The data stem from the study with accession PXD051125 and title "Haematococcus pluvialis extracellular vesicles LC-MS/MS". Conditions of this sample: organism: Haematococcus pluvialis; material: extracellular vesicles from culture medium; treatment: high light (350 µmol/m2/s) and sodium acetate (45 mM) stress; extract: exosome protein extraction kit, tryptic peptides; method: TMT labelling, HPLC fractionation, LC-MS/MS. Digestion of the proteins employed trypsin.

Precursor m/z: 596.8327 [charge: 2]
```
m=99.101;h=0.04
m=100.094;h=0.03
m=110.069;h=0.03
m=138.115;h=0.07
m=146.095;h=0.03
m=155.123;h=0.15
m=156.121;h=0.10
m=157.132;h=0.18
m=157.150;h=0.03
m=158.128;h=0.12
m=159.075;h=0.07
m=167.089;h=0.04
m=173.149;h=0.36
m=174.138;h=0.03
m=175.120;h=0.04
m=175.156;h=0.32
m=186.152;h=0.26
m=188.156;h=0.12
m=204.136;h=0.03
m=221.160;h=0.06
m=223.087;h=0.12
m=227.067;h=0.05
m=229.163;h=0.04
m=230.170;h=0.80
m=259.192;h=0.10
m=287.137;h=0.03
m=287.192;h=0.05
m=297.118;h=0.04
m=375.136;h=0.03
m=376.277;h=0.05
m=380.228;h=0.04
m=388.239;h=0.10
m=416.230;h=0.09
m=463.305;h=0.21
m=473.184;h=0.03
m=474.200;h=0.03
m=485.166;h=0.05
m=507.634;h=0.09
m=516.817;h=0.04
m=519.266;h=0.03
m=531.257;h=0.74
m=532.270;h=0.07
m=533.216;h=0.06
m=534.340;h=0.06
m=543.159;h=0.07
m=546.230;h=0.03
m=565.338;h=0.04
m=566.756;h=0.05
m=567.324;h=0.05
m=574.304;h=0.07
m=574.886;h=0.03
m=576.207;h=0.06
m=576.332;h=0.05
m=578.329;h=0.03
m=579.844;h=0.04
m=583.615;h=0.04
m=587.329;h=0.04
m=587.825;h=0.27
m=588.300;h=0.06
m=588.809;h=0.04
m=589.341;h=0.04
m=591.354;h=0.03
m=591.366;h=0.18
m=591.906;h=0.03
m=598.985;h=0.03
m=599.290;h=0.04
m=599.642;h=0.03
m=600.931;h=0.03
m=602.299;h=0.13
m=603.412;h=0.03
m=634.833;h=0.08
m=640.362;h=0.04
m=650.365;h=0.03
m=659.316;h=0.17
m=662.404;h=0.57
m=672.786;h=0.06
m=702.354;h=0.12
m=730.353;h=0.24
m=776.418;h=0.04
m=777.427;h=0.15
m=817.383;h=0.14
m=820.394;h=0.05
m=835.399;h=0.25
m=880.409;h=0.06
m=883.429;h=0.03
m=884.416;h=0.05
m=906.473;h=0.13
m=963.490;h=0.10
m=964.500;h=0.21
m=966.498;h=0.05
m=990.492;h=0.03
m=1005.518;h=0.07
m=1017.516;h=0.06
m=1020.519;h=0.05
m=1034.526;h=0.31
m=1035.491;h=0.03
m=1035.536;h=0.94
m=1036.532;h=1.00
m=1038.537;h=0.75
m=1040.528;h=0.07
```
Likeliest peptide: (+229.16)-GDEAQSK(+229.16) [0.80] / (+229.16)-GEDAQSK(+229.16) [0.10]
Two adjacent residues could be the other way round.
Neutral mass: 1191.651 Da
Annotated peaks, taking the likeliest candidate:
230.170,intact tag
259.192,a1
287.137,internal AQS
287.192,b1
376.277,y1
463.305,y2
531.257,b3
574.304,a4
587.825,p-H2O(2+)
591.366,y3
602.299,b4
662.404,y4
730.353,b5
817.383,b6
906.473,y6